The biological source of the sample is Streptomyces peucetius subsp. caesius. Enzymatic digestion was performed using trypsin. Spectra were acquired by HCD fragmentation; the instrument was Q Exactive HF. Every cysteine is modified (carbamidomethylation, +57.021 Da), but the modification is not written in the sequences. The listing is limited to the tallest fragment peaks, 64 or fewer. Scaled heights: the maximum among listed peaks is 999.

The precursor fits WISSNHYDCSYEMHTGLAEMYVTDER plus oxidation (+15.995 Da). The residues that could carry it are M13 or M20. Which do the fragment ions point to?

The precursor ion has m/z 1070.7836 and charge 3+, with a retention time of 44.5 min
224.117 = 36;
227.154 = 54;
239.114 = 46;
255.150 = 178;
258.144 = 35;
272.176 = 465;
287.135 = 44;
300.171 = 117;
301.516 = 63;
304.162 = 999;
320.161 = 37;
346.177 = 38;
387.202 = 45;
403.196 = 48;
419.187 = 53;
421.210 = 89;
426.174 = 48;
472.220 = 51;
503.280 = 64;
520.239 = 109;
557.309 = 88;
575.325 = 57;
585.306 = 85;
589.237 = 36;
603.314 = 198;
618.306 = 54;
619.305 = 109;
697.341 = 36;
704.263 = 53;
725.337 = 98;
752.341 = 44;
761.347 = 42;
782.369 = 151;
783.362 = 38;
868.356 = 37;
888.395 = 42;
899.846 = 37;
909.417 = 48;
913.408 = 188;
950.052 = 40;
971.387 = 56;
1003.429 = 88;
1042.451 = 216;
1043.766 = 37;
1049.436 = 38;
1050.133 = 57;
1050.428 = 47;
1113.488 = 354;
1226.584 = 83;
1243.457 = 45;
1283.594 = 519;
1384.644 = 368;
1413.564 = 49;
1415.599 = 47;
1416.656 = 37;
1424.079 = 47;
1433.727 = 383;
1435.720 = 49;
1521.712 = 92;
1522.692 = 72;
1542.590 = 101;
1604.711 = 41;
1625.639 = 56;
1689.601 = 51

WISSNHYDCSYEM[Oxidation]HTGLAEMYVTDER, with M13 as the site. Compatible with y9 at 1113.488, y11 at 1283.594 and y12 at 1384.644: M13. Not compatible: M20.

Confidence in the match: almost certain, 99%
Labelled peaks: y2 +ER = 304.162, y3 +D = 419.187, y4 +T = 520.239, y5 +V = 619.305, y6 +Y = 782.369, y7 +M = 913.408, y8 +E = 1042.451, y9 +A = 1113.488, y10 +L = 1226.584, y11 +G = 1283.594, y12 +T = 1384.644, y13 +H = 1521.712, y13^2+ = 761.347, b2 +WI = 300.171, b3 +S = 387.202, b6 +SNH = 725.337, b7 +Y = 888.395, b8 +D = 1003.429, b11 +CSY = 1413.564, b12 +E = 1542.590, b17^2+ = 1049.436, y2-NH3 = 287.135, y13-H2O^2+ = 752.341, b13-CH4SO = 1625.639, a2 = 272.176, a6 = 697.341, internal-HT = 239.114, internal-SSNH = 426.174